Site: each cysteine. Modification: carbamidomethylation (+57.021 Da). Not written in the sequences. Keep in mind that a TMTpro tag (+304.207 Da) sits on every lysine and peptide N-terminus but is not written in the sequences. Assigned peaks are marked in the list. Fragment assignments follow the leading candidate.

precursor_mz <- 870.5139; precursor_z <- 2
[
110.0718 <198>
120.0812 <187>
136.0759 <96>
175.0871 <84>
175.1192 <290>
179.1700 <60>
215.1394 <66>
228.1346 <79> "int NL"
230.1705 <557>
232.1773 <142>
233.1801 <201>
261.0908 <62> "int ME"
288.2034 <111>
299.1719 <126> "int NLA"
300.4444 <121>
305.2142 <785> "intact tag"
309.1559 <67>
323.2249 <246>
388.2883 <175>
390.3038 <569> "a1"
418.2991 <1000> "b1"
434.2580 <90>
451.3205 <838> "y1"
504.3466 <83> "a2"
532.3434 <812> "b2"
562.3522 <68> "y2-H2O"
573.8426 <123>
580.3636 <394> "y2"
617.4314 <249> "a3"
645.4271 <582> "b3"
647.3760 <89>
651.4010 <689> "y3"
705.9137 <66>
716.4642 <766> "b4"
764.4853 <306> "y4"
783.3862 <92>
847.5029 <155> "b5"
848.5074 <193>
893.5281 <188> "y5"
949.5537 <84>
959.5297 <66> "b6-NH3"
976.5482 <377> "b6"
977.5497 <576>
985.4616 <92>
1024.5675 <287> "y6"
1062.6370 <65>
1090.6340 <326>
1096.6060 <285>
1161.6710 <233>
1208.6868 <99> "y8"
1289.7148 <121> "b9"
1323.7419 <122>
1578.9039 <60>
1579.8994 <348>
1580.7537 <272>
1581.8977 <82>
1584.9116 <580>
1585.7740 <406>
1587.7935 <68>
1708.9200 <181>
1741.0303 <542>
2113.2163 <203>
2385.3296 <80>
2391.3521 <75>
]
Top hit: INLAMEIAEK
Confidence: 0.99
Alternative assignments: none close
Modifications: only the fixed ones
Elemental formula: C65[13C]14H136N14[15N]4O22S
Explained intensity: 52%
Bonds covered: 9 of 9
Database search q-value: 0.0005

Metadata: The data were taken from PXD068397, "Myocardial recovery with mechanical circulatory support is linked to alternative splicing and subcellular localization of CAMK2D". The material is from Homo sapiens. Protease used: trypsin. Instrument: Q Exactive HF-X. These are deconvoluted peaks, so an ion of higher charge, the precursor included, can appear at its 1+ m/z.